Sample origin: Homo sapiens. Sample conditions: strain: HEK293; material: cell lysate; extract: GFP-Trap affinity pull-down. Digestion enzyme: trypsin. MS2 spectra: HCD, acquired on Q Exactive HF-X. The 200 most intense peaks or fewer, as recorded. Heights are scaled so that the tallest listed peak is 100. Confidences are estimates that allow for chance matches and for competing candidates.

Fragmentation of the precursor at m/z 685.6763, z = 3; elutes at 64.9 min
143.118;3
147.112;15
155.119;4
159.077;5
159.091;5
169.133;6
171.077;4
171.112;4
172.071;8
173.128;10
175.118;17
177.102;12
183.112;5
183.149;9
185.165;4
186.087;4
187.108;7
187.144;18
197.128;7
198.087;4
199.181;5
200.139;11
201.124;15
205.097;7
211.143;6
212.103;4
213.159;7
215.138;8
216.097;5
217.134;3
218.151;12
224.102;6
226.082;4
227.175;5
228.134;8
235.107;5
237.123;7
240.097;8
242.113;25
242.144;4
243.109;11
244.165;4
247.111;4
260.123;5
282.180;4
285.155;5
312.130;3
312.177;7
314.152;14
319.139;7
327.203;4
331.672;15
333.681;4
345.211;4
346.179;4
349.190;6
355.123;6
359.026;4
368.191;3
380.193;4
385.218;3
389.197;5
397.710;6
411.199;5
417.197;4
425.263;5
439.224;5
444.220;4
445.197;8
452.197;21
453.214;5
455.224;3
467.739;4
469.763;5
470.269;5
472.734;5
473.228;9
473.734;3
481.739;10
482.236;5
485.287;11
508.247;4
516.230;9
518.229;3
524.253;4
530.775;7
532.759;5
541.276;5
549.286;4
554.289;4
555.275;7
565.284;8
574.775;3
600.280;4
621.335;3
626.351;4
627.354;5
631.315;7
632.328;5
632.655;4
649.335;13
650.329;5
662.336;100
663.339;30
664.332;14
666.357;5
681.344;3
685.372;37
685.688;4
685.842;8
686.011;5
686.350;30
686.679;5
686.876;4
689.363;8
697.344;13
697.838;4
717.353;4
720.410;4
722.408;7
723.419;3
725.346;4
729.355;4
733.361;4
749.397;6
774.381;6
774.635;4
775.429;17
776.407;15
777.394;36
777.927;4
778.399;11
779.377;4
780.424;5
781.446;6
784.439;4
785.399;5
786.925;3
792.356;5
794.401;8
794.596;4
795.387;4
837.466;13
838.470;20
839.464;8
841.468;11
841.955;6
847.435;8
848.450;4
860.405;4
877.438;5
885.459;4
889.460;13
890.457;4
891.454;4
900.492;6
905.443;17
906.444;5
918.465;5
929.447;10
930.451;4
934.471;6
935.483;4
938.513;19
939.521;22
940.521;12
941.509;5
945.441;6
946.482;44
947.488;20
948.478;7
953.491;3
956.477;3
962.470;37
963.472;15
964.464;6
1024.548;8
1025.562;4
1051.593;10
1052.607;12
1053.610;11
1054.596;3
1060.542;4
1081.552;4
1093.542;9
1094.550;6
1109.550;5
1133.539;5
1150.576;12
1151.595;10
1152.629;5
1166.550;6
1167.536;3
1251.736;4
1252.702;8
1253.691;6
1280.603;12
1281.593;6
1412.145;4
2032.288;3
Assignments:
- y1, 147.11
- int. GN, 172.07
- int. GF-CO, 177.10
- int. LP-CO, 183.15
- int. QG, 186.09
- y2-H2O, 200.14
- a2, 201.12
- int. GF, 205.10
- int. LP, 211.14
- y2, 218.15
- int. NL, 228.13
- int. GNL, 285.16
- int. PIC, 314.15
- int. FGN, 319.14
- y6^2, 331.67
- y3, 349.19
- b3-NH3, 368.19
- b6-H2O^2, 380.19
- b3, 385.22
- b6^2, 389.20
- b7-H2O^2, 444.22
- int. PICM, 445.20
- y4, 452.20
- b8-H2O^2, 472.73
- b8-NH3^2, 473.23
- b8-NH3^2 13C, 473.73
- b8^2, 481.74
- b8^2 13C, 482.24
- int. PICMA, 516.23
- b9^2, 555.28
- y5, 565.28
- b10-H2O^2, 574.78
- a5, 621.34
- b5-H2O, 631.32
- b5, 649.34
- y6, 662.34
- y6 13C, 663.34
- b12^2, 697.34
- a6, 749.40
- y7, 775.43
- b6, 777.39
- b6 13C, 778.40
- y8, 889.46
- y8 13C, 890.46
- y8 13C2, 891.45
- b7, 905.44
- b7 13C, 906.44
- y9-NH3, 929.45
- y9-NH3 13C, 930.45
- a8, 934.47
- b8-NH3, 945.44
- y9, 946.48
- y9 13C, 947.49
- b8, 962.47
- b8 13C, 963.47
- y10, 1093.54
- y10 13C, 1094.55
- b9, 1109.55
- y11-NH3, 1133.54
- y11, 1150.58
- b10, 1166.55
- b11, 1280.60
Peptide: IDRYTQQGFGNLPICMAK [0.99]
PTMs: none
Calculated mass: 2054.0078 Da
Precursor error: -0.3 ppm
Intensity explained: 45%
Cleavages seen: 14 of 17
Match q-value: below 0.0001
Residues the ladder does not order: I1-R3, Y4-T5